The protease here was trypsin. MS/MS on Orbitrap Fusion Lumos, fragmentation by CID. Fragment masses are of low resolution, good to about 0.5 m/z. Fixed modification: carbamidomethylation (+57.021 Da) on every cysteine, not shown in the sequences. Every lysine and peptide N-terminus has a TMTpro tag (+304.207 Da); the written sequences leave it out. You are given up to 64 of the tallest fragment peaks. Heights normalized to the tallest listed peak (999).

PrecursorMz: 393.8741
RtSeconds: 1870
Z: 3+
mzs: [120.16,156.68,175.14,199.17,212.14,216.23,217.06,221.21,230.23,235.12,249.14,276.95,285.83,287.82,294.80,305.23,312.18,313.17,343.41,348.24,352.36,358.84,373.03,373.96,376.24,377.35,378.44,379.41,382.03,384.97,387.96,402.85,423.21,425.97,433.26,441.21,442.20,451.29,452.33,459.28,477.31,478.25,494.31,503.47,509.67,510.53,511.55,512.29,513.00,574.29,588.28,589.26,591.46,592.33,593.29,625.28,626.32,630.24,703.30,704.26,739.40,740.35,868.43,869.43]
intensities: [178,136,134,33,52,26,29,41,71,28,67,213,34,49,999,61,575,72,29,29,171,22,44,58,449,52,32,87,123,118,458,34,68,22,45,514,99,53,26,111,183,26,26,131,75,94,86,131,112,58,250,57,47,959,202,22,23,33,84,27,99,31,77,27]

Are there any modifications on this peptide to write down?
No, none.

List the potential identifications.
ATDFEHR (confidence 0.99)

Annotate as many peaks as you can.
{"120.16": "imm(F)", "156.68": "y2^2+", "175.14": "y1", "294.80": "y4^2+", "312.18": "y2", "348.24": "a1", "352.36": "y5^2+", "376.24": "b1", "377.35": "b1 iso1", "387.96": "parent-H2O^3+", "402.85": "y6^2+", "423.21": "y3-H2O", "441.21": "y3", "442.20": "y3 iso1", "459.28": "b2-H2O", "477.31": "b2", "478.25": "b2 iso1", "503.47": "b6^2+", "574.29": "b3-H2O", "588.28": "y4", "589.26": "y4 iso1", "592.33": "b3", "593.29": "b3 iso1", "703.30": "y5", "704.26": "y5 iso1", "739.40": "b4", "740.35": "b4 iso1", "868.43": "b5", "869.43": "b5 iso1"}

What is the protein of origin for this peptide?
ATP-dependent 6-phosphofructokinase, platelet type (Pfkp, P47860), residues 738 to 744.

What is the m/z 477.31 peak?
m/z 477.31 = b2; the first 2 residues (AT), charge 1+.

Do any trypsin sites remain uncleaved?
Missed cleavages: none.

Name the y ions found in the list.
y1, y2, y3, y4, y5 and y6.